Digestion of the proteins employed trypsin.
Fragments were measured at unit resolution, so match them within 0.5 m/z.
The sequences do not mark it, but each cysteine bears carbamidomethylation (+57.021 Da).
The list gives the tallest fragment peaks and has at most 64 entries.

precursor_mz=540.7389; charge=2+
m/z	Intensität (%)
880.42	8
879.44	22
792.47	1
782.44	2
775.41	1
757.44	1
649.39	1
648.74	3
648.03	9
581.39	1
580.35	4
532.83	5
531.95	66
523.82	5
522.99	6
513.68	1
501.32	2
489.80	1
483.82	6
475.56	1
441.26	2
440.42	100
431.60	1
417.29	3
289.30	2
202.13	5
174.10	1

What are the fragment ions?
y3 +GGR: 289.30
y4 +Q: 417.29
y5 +Y: 580.35
y8 +PSD: 879.44
y8²⁺: 440.42
y9²⁺ +S: 483.82
b2 +NS: 202.13
b5 +PSD: 501.32
b7-NH3: 775.41
precursor-H2O²⁺: 531.95
y5 iso1: 581.39
y8 iso1: 880.42

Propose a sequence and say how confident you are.
NSPSDYQGGR (secure, 99%)

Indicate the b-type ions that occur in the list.
b2 and b5.

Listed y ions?
y3, y4, y5, y8 and y9.